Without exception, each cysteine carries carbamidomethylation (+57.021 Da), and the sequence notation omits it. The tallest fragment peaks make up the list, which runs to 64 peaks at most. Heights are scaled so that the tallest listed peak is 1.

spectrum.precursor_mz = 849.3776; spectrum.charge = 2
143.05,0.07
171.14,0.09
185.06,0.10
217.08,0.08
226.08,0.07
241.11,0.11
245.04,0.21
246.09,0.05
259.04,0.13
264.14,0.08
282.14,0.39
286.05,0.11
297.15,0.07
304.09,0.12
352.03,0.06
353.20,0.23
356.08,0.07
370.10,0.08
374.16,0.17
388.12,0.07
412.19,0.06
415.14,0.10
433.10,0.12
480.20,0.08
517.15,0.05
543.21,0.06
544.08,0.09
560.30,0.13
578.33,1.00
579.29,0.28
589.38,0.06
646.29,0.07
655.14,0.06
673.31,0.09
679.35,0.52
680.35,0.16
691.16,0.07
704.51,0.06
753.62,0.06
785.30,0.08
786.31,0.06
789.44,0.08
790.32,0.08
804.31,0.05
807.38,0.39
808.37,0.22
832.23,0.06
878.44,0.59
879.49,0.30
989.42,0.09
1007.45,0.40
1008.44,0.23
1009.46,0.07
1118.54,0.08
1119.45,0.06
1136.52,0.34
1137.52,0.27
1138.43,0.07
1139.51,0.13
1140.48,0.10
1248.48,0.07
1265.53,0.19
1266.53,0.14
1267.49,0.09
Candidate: STDEEEEAQTPQAPR(+10.01) (99%)
Mods: a heavy SILAC label on R15
Precursor mass error: -0.5 ppm
Explained intensity: 73%
From protein: REST corepressor 3 (RCOR3, Q9P2K3)
Organism: Homo sapiens
Measured neutral mass: 1696.741 Da
Stretches of unproven order: S1-D3, P11-Q12
Peak annotations:
143.05,0.07 ?
171.14,0.09 b2-H2O+
185.06,0.10 y1+
217.08,0.08 ?
226.08,0.07 ?
241.11,0.11 ?
245.04,0.21 ?
246.09,0.05 ?
259.04,0.13 ?
264.14,0.08 y2-H2O+
282.14,0.39 y2+
286.05,0.11 b3-H2O+
297.15,0.07 ?
304.09,0.12 b3+
352.03,0.06 ?
353.20,0.23 y3+
356.08,0.07 ?
370.10,0.08 ?
374.16,0.17 ?
388.12,0.07 ?
412.19,0.06 ?
415.14,0.10 b4-H2O+
433.10,0.12 b4+
480.20,0.08 ?
517.15,0.05 ?
543.21,0.06 ?
544.08,0.09 b5-H2O+
560.30,0.13 y5-H2O+
578.33,1.00 y5+
579.29,0.28 y5+ 13C
589.38,0.06 ?
646.29,0.07 ?
655.14,0.06 ?
673.31,0.09 b6-H2O+
679.35,0.52 y6+
680.35,0.16 y6+ 13C
691.16,0.07 b6+
704.51,0.06 ?
753.62,0.06 ?
785.30,0.08 ?
786.31,0.06 ?
789.44,0.08 y7-H2O+
790.32,0.08 ?
804.31,0.05 ?
807.38,0.39 y7+
808.37,0.22 y7+ 13C
832.23,0.06 ?
878.44,0.59 y8+
879.49,0.30 y8+ 13C
989.42,0.09 y9-H2O+
1007.45,0.40 y9+
1008.44,0.23 y9+ 13C
1009.46,0.07 ?
1118.54,0.08 y10-H2O+
1119.45,0.06 ?
1136.52,0.34 y10+
1137.52,0.27 y10+ 13C
1138.43,0.07 ?
1139.51,0.13 ?
1140.48,0.10 ?
1248.48,0.07 y11-NH3+
1265.53,0.19 y11+
1266.53,0.14 y11+ 13C
1267.49,0.09 ?

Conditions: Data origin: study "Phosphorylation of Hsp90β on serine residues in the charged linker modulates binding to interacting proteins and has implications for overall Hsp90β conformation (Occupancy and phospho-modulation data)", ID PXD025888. The sample was sourced from Homo sapiens. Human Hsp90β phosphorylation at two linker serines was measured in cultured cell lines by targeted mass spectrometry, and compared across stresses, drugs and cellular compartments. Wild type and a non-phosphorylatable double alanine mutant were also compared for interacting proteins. Source instrument: Orbitrap Fusion. MS2 resolution: low (0.5 m/z tolerance).